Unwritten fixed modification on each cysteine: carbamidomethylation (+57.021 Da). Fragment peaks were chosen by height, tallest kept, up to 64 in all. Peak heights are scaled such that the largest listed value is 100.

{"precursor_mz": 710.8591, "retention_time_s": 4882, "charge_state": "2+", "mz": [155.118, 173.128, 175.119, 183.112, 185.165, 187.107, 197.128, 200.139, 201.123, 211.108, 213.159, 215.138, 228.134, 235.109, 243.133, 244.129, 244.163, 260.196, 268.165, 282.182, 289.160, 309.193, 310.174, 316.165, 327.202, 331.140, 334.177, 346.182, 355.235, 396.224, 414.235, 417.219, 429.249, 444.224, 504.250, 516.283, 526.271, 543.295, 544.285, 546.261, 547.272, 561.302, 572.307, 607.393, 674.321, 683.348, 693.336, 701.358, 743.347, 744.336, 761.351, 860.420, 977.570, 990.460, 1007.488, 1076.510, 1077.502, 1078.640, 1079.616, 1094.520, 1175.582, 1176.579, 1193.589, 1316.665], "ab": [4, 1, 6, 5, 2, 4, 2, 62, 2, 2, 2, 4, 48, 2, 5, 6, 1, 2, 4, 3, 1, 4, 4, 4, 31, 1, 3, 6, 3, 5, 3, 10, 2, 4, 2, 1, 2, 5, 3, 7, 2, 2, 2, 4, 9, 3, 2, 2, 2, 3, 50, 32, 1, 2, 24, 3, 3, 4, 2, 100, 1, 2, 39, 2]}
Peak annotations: 175.119 (y1), 289.160 (y2), 346.182 (y3), 417.219 (y4), 546.261 (y5), 674.321 (y6), 761.351 (y7), 860.420 (y8), 1007.488 (y9), 504.250 (y9^2+), 1094.520 (y10), 1193.589 (y11), 228.134 (b2), 327.202 (b3), 414.235 (b4), 561.302 (b5), 743.347 (y7-18), 990.460 (y9-17), 1076.510 (y10-18), 1077.502 (y10-17), 1175.582 (y11-18), 211.108 (b2-17), 309.193 (b3-18), 310.174 (b3-17), 396.224 (b4-18), 543.295 (b5-18), 200.139 (a2), 185.165 (internal LV-28), 187.107 (internal VS), 213.159 (internal LV), 235.109 (internal SF), 316.165 (internal VSF-18), 334.177 (internal VSF), 1176.579 (y11-18 isotope)
Possible sequences:
  NLVSFVSQEAGNR	99%
Formula: C60H97N19O21 | Theoretical neutral mass: 1419.7106 Da | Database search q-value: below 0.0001 | Observed mass: 1419.704 Da | Stretches of unproven order: N1-L2

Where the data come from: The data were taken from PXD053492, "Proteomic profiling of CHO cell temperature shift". The sample material stems from Cricetulus griseus. Experimental condition: strain: CHO-K1 (monoclonal antibody producing); material: cells; medium: SFM-II; treatment: temperature shift to 31 °C. The digestion used trypsin. These are HCD spectra acquired on Orbitrap Eclipse.